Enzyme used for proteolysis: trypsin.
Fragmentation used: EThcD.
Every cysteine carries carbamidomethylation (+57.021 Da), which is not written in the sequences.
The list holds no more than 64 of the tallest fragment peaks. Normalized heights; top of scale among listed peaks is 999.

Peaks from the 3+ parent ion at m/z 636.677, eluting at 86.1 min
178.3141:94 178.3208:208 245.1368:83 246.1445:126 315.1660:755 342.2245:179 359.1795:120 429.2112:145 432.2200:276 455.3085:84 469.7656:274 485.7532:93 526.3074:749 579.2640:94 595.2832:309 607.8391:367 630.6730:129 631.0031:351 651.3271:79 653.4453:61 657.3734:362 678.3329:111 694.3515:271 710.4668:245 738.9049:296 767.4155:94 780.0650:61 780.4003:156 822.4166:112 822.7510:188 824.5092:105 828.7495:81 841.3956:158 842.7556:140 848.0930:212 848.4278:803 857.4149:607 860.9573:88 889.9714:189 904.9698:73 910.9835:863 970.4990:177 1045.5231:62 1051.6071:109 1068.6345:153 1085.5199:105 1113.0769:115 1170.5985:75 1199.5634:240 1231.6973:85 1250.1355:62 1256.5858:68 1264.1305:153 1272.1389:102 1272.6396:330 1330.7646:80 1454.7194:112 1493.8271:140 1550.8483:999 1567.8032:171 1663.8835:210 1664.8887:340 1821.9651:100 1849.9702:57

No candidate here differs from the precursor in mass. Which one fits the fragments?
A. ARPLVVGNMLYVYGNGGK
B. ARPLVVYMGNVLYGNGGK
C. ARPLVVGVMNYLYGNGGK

The answer is A. b, y, c and z ion matches: 37 for A, 21 for B and 23 for C.

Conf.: confident
Annotated peaks:
mz,ion
245.1368,z3+
246.1445,z3+H+
342.2245,c3+
359.1795,z4+
429.2112,y8++
432.2200,y5+
455.3085,c4+
469.7656,b9++
485.7532,y9++
526.3074,b10++
579.2640,z6+
595.2832,y6+
607.8391,b11++
630.6730,precursor-H2O+++
631.0031,precursor-NH3+++
653.4453,c6+
657.3734,b12++
678.3329,z7+
694.3515,y7+
710.4668,c7+
738.9049,b13++
767.4155,b14++
824.5092,c8+
841.3956,z8+
857.4149,y8+
889.9714,c17++
910.9835,z17++
970.4990,y9+
1051.6071,b10+
1068.6345,c10+
1085.5199,z10+
1199.5634,z11+
1231.6973,c11+
1256.5858,z12+
1330.7646,c12+
1454.7194,z14+
1493.8271,c13+
1550.8483,c14+
1567.8032,z15+
1663.8835,c15-H+
1664.8887,c15+
1821.9651,z17+H+